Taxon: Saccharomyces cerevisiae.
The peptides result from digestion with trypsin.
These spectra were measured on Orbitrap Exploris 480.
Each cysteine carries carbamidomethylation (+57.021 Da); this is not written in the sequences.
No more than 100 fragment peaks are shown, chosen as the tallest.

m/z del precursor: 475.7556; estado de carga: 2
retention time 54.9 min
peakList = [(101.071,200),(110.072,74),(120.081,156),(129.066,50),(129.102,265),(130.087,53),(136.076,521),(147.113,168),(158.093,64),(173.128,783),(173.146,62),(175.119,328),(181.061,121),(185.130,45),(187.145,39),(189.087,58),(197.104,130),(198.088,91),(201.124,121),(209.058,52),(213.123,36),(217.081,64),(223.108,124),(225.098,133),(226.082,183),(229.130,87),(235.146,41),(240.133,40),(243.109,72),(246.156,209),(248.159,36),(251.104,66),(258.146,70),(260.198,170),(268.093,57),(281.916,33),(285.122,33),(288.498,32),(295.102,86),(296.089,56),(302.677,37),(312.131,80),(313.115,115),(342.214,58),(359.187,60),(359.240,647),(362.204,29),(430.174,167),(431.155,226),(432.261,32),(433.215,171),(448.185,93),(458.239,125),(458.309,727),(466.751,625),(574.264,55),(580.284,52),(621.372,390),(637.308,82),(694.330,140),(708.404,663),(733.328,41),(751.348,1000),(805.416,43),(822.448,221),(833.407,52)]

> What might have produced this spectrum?
QNSYVLAR
Probability correct: 99%

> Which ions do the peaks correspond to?
- a(1), 101.07
- immonium Y, 136.08
- y(1)-NH3, 158.09
- y(1), 175.12
- internal-LA, 185.13
- internal-SY-CO, 223.11
- b(2)-H2O, 225.10
- b(2)-NH3, 226.08
- y(2)-NH3, 229.13
- b(2), 243.11
- y(2), 246.16
- internal-SY, 251.10
- y(5)-NH3++, 302.68
- b(3)-H2O, 312.13
- b(3)-NH3, 313.12
- y(3)-NH3, 342.21
- y(3), 359.24
- y(4), 458.31
- parent-H2O++, 466.75
- b(5)-H2O, 574.26
- y(5), 621.37
- y(6), 708.40
- y(7)-NH3, 805.42
- y(7), 822.45